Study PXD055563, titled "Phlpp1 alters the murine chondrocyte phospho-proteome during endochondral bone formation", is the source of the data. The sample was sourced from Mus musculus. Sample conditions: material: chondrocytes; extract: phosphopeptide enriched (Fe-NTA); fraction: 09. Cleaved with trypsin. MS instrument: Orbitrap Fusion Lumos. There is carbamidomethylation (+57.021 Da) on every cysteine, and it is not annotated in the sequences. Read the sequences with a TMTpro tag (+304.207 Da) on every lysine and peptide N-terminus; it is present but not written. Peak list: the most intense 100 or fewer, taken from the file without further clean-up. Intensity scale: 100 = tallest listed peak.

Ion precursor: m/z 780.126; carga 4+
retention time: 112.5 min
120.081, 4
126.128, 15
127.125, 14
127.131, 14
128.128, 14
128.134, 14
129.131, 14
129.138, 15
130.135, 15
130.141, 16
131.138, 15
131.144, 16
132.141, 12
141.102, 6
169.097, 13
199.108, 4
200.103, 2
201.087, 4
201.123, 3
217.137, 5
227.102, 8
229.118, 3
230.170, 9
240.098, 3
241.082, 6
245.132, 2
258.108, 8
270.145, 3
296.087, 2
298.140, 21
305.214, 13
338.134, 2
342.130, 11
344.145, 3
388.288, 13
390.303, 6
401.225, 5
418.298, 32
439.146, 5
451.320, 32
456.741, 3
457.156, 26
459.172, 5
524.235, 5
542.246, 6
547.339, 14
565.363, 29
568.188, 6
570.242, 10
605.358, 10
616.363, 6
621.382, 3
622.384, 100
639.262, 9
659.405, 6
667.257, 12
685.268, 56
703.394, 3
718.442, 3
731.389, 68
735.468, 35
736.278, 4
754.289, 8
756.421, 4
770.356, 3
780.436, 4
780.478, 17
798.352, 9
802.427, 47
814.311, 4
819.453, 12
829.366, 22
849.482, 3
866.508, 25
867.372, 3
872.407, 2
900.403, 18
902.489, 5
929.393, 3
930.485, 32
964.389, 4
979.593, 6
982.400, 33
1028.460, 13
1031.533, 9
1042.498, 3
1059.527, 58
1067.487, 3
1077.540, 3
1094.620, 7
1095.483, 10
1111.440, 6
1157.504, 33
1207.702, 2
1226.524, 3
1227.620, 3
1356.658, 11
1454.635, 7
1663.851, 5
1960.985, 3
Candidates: {"IES[Phospho]DAQEPAEPEDDLDIMLGNK": 0.99}
Mods: phosphorylation on S3
Chemical formula: C117[13C]14H212N27[15N]4O51PS
Calculated monoisotopic mass: 3116.4758 Da
Intensity explained: 81%
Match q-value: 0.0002
From protein: Eukaryotic translation initiation factor 2 subunit 2 (Eif2s2, Q99L45)
Position in protein: 103-124
Precursor neutral mass: 3116.475 Da
Stretches of unproven order: S3-D4, P8-E10, P11-D14
Annotated peaks: {"451.320": "y1 +K", "565.363": "y2 +N", "622.384": "y3 +G", "735.468": "y4 +L", "866.508": "y5 +M", "979.593": "y6 +I", "1094.620": "y7 +D", "1207.702": "y8 +L", "1663.851": "y12", "1960.985": "y15 +PAE", "418.298": "b1 +I", "547.339": "b2 +E", "829.366": "b4 +S[Phospho]D", "900.403": "b5 +A", "1028.460": "b6 +Q", "1157.504": "b7 +E", "1454.635": "b10 +PAE", "605.358": "y3-NH3", "718.442": "y4-NH3", "849.482": "y5-NH3", "616.363": "b3-H3PO4", "731.389": "b4-H3PO4", "802.427": "b5-H3PO4", "930.485": "b6-H3PO4", "1059.527": "b7-H3PO4", "1227.620": "b9-H3PO4", "1356.658": "b10-H3PO4", "390.303": "a1", "872.407": "a5", "141.102": "internal-PA-CO", "169.097": "internal-PA", "199.108": "internal-EP-CO", "200.103": "internal-AQ", "201.087": "internal-AE", "201.123": "internal-DL-CO", "217.137": "internal-IM-CO", "227.102": "internal-EP", "229.118": "internal-DL", "240.098": "internal-QE-H2O", "245.132": "internal-IM", "258.108": "internal-QE", "298.140": "internal-EPA", "342.130": "internal-PED", "344.145": "internal-DDL", "457.156": "internal-PEDD", "459.172": "internal-DDLD", "524.235": "internal-PAEPE", "570.242": "internal-PEDDL", "639.262": "internal-PAEPED", "685.268": "internal-PEDDLD", "305.214": "whole tag", "126.128": "reporter", "127.125": "reporter", "127.131": "reporter", "128.128": "reporter", "128.134": "reporter", "129.131": "reporter", "129.138": "reporter", "130.135": "reporter", "130.141": "reporter", "131.138": "reporter", "131.144": "reporter", "132.141": "reporter"}